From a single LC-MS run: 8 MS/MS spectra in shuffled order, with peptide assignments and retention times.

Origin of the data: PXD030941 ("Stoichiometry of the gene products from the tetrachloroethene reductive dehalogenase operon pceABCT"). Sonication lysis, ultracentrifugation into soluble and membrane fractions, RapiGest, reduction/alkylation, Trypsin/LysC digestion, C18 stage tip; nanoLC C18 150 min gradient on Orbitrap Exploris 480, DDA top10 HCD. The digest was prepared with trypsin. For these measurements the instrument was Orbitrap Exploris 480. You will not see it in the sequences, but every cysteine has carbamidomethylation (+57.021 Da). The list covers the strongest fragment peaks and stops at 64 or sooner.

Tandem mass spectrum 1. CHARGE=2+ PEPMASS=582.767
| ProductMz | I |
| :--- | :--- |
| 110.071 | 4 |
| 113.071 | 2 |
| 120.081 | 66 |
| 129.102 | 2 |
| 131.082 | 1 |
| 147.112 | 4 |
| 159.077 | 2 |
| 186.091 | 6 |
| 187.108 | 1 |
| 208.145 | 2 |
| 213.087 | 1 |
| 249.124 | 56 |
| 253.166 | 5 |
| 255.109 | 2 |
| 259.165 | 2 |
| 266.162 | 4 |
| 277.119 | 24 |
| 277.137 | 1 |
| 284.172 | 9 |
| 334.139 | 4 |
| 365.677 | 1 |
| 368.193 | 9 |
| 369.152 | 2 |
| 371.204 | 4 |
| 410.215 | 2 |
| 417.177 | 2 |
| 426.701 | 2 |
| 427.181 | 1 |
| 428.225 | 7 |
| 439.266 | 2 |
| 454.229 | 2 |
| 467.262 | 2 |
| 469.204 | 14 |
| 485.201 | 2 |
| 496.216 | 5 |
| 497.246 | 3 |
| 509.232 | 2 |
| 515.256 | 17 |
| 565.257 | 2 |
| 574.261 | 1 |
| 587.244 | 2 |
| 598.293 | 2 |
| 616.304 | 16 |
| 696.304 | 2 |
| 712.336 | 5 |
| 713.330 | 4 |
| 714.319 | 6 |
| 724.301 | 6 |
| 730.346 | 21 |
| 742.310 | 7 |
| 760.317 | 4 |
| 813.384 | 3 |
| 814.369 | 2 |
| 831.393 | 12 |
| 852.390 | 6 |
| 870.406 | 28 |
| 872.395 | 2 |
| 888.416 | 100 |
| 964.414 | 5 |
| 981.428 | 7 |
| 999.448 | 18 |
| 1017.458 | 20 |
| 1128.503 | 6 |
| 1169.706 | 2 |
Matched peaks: y1 +K = 147.112, y2 +H = 284.172, y3 +S = 371.204, y4 +G = 428.225, y5 +S = 515.256, y6 +T = 616.304, y7 +N = 730.346, y7 2+ = 365.677, y8 +T = 831.393, y9 +G = 888.416, y10 +E = 1017.458, y10 2+ = 509.232, b2 +FE = 277.119, b3 +G = 334.139, y1-H2O = 129.102, y2-H2O = 266.162, y4-H2O = 410.215, y5-H2O = 497.246, y6-H2O = 598.293, y7-H2O = 712.336, y8-H2O = 813.384, y8-NH3 = 814.369, y9-H2O = 870.406, y10-H2O = 999.448, b4-H2O = 417.177, a2 = 249.124, internal-GT-CO = 131.082, internal-GT = 159.077, internal-SGSH = 369.152, imm(H) = 110.071, imm(F) = 120.081
Candidate peptides:
1) FEGTNTSGSHK (very high, 99%)
Elution time: 27.8 minutes

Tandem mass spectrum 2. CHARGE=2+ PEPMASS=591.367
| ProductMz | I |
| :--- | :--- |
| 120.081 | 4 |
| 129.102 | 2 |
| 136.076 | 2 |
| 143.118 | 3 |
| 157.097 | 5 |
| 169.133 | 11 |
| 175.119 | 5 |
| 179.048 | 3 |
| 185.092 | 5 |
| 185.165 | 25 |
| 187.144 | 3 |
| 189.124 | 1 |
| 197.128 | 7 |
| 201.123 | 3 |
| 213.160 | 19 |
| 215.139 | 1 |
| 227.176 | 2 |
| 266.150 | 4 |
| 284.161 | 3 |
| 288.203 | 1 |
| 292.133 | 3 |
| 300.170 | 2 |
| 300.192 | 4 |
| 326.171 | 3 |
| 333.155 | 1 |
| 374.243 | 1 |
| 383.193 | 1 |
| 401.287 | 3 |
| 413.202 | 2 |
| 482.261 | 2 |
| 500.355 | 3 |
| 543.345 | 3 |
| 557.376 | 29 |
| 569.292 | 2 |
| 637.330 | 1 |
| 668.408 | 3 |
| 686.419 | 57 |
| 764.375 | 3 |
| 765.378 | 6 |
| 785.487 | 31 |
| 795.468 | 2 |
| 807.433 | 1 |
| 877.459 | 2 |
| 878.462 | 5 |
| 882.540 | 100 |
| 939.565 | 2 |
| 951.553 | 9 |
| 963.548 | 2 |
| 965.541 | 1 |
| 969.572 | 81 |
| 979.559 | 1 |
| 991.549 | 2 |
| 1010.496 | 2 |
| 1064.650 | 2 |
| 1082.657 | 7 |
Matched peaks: y1 +R = 175.119, y2 +L = 288.203, y3 +I = 401.287, y4 +V = 500.355, y5 +G = 557.376, y6 +E = 686.419, y7 +V = 785.487, y8 +P = 882.540, y9 +S = 969.572, y10 +L = 1082.657, b2 +VL = 213.160, b3 +S = 300.192, y6-H2O = 668.408, y9-H2O = 951.553, y10-H2O = 1064.650, a2 = 185.165, internal-GV-CO = 129.102, internal-GV = 157.097, internal-PV-CO = 169.133, internal-SP = 185.092, internal-PV = 197.128, internal-LS = 201.123, internal-IL = 227.176, internal-SPV-H2O = 266.150, internal-SPV = 284.161, internal-PVE = 326.171, internal-PVEG = 383.193, internal-SPVE = 413.202, internal-PVEGV = 482.261
Candidate peptides:
1) VLSPVEGVILR (very high, 99%)
Elution time: 63.6 minutes

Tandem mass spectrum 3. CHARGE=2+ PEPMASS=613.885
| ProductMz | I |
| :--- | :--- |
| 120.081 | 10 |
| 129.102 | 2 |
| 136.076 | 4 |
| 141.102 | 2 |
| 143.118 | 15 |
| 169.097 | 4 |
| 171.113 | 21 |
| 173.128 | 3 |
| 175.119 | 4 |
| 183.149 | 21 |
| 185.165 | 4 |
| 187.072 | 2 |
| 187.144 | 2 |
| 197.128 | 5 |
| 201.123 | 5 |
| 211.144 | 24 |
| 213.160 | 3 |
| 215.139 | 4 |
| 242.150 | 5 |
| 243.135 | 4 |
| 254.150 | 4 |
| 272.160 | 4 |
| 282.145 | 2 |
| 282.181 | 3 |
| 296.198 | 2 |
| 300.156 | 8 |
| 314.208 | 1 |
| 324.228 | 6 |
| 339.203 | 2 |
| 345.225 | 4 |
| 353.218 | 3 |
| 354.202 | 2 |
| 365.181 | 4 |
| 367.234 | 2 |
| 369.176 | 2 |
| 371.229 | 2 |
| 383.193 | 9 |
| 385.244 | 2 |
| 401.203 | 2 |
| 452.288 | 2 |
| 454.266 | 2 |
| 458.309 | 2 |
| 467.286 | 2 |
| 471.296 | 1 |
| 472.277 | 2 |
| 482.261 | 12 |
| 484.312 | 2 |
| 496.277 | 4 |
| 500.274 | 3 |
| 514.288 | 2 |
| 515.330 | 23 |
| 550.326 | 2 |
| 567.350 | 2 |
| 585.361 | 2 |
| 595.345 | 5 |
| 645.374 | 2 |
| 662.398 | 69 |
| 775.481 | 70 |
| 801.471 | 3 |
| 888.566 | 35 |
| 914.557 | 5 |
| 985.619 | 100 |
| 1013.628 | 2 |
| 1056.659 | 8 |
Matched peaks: y1 +R = 175.119, y3 +GI = 345.225, y4 +L = 458.309, y5 +G = 515.330, y6 +F = 662.398, y7 +I = 775.481, y8 +L = 888.566, y9 +P = 985.619, y10 +A = 1056.659, b2 +GL = 171.113, b3 +A = 242.150, b4 +P = 339.203, b5 +L = 452.288, y6-NH3 = 645.374, a2 = 143.118, internal-AP-CO = 141.102, internal-AP = 169.097, internal-PL-CO = 183.149, internal-PL = 211.144, internal-LAP = 282.181, internal-PLI = 324.228, internal-PLIF = 471.296, imm(F) = 120.081
Candidate peptides:
1) GLAPLIFGLGIR (very high, 99%)
Elution time: 75.2 minutes

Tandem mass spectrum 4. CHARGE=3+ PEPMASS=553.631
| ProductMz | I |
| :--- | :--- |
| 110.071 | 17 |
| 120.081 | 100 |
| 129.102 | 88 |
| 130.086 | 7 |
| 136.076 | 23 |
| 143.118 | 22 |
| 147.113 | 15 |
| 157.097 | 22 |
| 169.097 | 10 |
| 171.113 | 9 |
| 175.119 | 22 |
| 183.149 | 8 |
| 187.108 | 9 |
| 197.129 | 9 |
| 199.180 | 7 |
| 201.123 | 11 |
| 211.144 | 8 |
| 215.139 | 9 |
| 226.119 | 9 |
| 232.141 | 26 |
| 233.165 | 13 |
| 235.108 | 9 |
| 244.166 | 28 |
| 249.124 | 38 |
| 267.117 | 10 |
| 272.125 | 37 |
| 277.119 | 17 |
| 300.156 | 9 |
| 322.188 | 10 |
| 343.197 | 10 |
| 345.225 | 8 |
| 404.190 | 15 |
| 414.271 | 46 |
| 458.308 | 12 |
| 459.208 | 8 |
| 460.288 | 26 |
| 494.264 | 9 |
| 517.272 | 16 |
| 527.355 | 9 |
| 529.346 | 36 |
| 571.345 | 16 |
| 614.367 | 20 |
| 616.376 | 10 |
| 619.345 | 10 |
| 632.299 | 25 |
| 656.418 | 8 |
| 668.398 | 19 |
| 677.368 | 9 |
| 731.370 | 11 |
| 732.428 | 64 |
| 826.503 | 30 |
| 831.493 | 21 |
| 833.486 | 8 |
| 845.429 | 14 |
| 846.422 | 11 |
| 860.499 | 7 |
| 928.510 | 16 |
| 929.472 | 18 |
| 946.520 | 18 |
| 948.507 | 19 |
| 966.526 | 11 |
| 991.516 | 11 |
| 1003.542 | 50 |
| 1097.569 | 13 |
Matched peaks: y1 +R = 175.119, y2 +G = 232.141, y4 +GD = 404.190, y5 +I = 517.272, y6 +D = 632.299, y7 +V = 731.370, b5 = 571.345, b6 +P = 668.398, b8 +PY = 928.510, b11-H2O 2+ = 619.345, imm(Y) = 136.076
Candidate peptides:
1) KLTVEPPYVDIGDGR (very high, 99%)
Elution time: 58.5 minutes

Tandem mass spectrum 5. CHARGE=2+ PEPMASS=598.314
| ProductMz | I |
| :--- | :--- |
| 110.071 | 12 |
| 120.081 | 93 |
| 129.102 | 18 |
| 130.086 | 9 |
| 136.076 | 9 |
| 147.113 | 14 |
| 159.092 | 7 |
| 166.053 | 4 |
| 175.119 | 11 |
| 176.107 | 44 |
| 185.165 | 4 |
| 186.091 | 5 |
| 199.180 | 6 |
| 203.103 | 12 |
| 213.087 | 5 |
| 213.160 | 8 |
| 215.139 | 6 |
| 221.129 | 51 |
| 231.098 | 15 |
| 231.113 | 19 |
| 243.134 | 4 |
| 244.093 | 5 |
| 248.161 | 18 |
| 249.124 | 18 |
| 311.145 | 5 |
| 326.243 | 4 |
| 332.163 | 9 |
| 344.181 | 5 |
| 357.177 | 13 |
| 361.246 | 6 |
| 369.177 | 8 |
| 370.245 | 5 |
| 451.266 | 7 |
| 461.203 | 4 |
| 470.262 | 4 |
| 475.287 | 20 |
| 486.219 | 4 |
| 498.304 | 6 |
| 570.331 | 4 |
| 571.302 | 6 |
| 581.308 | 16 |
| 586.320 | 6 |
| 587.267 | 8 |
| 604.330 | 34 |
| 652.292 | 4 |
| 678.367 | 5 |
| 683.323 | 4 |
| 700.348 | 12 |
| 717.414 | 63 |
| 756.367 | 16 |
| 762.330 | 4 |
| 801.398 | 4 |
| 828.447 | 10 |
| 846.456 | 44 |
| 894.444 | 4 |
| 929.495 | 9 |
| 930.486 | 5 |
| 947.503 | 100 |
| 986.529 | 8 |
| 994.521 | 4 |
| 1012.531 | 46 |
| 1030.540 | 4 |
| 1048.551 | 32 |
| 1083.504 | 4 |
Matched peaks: y1 +K = 147.113, y2 +T = 248.161, y3 +I = 361.246, y4 +N = 475.287, y5 +E = 604.330, y6 +I = 717.414, y7 +E = 846.456, y8 +T = 947.503, y9 +T = 1048.551, b2 +FT = 249.124, y1-H2O = 129.102, y1-NH3 = 130.086, y5-H2O = 586.320, y7-H2O = 828.447, y8-H2O = 929.495, y9-H2O = 1030.540, b2-H2O = 231.113, b3-H2O = 332.163, b4-H2O = 461.203, a2 = 221.129, internal-TT = 203.103, internal-TE-H2O = 213.087, internal-IT = 215.139, internal-TE = 231.098, internal-EI = 243.134, internal-EN = 244.093, internal-TEI = 344.181, internal-IEN = 357.177, internal-IENI = 470.262, internal-EIEN = 486.219, imm(F) = 120.081
Candidate peptides:
1) FTTEIENITK (very high, 99%)
Elution time: 54.5 minutes

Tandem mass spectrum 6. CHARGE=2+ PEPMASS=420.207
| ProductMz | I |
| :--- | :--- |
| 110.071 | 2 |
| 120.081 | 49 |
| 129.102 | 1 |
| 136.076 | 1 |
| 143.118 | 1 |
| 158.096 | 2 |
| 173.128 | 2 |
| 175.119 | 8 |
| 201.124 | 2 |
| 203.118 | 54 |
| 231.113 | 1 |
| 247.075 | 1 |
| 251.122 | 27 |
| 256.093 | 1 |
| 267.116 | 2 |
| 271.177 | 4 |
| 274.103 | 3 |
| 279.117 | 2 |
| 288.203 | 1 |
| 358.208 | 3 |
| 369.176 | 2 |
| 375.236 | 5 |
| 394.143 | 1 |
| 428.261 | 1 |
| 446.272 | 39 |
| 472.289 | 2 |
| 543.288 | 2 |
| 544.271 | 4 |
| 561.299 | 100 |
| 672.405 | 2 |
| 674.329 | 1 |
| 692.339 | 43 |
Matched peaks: y1 +R = 175.119, y2 +L = 288.203, y3 +S = 375.236, y4 +A = 446.272, y5 +D = 561.299, y6 +M = 692.339, b2 +FM = 279.117, b3 +D = 394.143, y2-NH3 = 271.177, y3-NH3 = 358.208, y4-H2O = 428.261, y5-H2O = 543.288, y5-NH3 = 544.271, y6-H2O = 674.329, a2 = 251.122, internal-SL-CO = 173.128, internal-SL = 201.124, internal-MD = 247.075, internal-DAS-H2O = 256.093, internal-DAS = 274.103, imm(F) = 120.081
Candidate peptides:
1) FMDASLR (very high, 99%)
Elution time: 49.7 minutes

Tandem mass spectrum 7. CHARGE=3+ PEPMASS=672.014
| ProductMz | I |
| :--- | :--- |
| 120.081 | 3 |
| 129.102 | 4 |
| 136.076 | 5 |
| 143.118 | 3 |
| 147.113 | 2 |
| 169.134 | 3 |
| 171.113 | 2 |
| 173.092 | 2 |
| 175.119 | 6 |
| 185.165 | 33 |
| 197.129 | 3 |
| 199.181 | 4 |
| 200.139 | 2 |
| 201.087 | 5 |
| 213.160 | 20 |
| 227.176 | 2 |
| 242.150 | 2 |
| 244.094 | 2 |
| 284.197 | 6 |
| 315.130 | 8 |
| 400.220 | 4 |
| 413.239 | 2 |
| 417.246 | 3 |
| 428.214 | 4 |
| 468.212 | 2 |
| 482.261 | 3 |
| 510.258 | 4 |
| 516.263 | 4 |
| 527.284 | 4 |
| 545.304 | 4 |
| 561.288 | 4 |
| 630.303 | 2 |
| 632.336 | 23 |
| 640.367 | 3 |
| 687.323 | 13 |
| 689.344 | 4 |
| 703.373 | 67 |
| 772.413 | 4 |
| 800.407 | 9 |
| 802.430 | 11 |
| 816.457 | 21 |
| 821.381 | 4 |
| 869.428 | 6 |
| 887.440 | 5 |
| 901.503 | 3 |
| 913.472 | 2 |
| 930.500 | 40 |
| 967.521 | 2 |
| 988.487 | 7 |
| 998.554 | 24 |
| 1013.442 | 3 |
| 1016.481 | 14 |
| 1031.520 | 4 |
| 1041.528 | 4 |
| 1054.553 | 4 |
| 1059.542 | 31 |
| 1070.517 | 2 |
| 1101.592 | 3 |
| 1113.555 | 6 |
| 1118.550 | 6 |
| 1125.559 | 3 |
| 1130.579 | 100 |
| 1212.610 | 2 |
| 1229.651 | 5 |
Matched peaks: y1 +K = 147.113, y5 = 561.288, y6 +Q = 689.344, y7 +I = 802.430, y8 +V = 901.503, y9 +P = 998.554, b5 = 630.303, b6 +G = 687.323, b7 +L = 800.407, b8 +S = 887.440, b9 +E = 1016.481, b11 +PV = 1212.610, y1-H2O = 129.102, b2-NH3 2+ = 120.081, b8-H2O = 869.428, a7 = 772.413, a9 = 988.487
Candidate peptides:
1) RVNEMGLSEPVIQADLDK (very high, 99%)
Elution time: 58.5 minutes

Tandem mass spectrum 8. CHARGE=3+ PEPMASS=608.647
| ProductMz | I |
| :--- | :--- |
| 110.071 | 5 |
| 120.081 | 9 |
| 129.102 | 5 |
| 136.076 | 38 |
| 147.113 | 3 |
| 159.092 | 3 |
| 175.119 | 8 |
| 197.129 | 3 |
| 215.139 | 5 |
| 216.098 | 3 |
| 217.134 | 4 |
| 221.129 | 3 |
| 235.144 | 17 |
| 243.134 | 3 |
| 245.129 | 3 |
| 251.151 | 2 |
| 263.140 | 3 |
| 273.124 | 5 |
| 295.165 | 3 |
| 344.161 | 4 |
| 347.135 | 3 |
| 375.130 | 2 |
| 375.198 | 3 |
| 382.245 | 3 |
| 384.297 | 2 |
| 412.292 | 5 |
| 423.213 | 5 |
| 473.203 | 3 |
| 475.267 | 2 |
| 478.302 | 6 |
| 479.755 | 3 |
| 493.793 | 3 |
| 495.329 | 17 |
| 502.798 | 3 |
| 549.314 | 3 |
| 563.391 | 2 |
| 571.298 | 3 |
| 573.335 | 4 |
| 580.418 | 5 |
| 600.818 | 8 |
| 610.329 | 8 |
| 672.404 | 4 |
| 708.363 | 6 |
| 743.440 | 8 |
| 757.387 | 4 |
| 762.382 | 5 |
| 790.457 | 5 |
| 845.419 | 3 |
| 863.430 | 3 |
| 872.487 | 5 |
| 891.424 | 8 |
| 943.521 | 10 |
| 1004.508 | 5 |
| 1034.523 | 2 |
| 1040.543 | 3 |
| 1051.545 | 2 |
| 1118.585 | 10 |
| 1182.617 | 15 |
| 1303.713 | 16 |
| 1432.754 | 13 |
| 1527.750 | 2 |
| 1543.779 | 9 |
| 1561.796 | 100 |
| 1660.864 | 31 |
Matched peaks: y1 +R = 175.119, y4 +LNF = 549.314, y6 +QL = 790.457, y8 +ED = 1034.523, y10 +LR = 1303.713, y11 +E = 1432.754, y12 +E = 1561.796, y13 +V = 1660.864, b2 +YV = 263.140, y11-NH3 2+ = 708.363, y12-H2O = 1543.779, b2-H2O = 245.129, a2 = 235.144, internal-EL-CO = 215.139, internal-EL = 243.134, imm(F) = 120.081, imm(Y) = 136.076
Candidate peptides:
1) YVEELREDQLLNFR (very high, 99%)
Elution time: 61.4 minutes